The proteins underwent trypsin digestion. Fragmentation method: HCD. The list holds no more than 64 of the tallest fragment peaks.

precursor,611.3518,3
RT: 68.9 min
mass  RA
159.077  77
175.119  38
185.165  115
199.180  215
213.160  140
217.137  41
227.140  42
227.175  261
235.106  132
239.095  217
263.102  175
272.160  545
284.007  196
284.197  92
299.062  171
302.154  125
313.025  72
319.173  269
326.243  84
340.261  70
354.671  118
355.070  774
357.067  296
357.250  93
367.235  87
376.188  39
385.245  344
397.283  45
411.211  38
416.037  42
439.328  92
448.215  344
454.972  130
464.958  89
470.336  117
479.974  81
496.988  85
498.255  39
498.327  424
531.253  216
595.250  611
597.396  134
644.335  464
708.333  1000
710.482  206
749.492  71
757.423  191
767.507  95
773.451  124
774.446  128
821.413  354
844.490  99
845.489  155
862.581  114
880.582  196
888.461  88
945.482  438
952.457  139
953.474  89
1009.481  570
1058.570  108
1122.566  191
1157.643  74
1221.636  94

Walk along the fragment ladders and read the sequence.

The precursor at m/z 611.3518, charge 3+, has a neutral mass of 1831.034 Da.

y series, C-terminal end first, starting from the mass of water plus a proton (19.018):
y1 175.119: +156.101 = R
y3 319.173: +144.054 = a gap that fits G + S (order open)
y4 448.215: +129.042 = E
y5 595.250: +147.035 = M(+15.99)
y6 708.333: +113.083 = L/I
y7 821.413: +113.080 = L/I
y8 952.457: +131.044 = M
y9 1009.481: +57.024 = G
y10 1122.566: +113.085 = L/I
y11 1221.636: +99.070 = V
Remainder from the last y ion to MH+: 610.40 = residues left unassigned

b series from the N-terminal end, starting value H+ (1.007):
b2 159.077: +158.070 = a gap that fits A + S, or G + T (order open)
b3 272.160: +113.083 = L/I
b4 385.245: +113.085 = L/I
b5 498.327: +113.082 = L/I
b7 710.482: +212.155 = a gap that fits L/I + V (order open)
b9 880.582: +170.100 = a gap that fits A + V, or G + L/I (order open)

Across the two ladders, b 498.327 to the complement of y 1221.636: 113.09 = L/I

Combined: <gap 158.070>LLLLVLGMLLM[Oxidation]E<gap 144.054>R. These steps give only the mass of each gap. Any L could be I.

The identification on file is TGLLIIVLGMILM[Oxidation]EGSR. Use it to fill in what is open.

TG weighs 158.069, for the gap of 158.070.
GS weighs 144.053, for the gap of 144.054.
Whole peptide: calculated 1831.031 Da, measured 1831.034.

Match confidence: very strong, 99%
Peak annotations: 175.119 (y(1)), 319.173 (y(3)), 448.215 (y(4)), 595.250 (y(5)), 708.333 (y(6)), 354.671 (y(6)^2+), 821.413 (y(7)), 411.211 (y(7)^2+), 952.457 (y(8)), 1009.481 (y(9)), 1122.566 (y(10)), 1221.636 (y(11)), 159.077 (b(2)), 272.160 (b(3)), 385.245 (b(4)), 498.327 (b(5)), 710.482 (b(7)), 880.582 (b(9)), 531.253 (y(5)-CH4SO), 644.335 (y(6)-CH4SO), 757.423 (y(7)-CH4SO), 888.461 (y(8)-CH4SO), 945.482 (y(9)-CH4SO), 1058.570 (y(10)-CH4SO), 367.235 (b(4)-H2O), 862.581 (b(9)-H2O), 357.250 (a(4)), 470.336 (a(5)), 185.165 (internal IV-CO), 199.180 (internal LL-CO), 213.160 (internal IV), 227.175 (internal LL), 284.197 (internal GLL), 302.154 (internal LGM), 326.243 (internal IIV), 340.261 (internal LLI), 397.283 (internal GLLI), 439.328 (internal LIIV)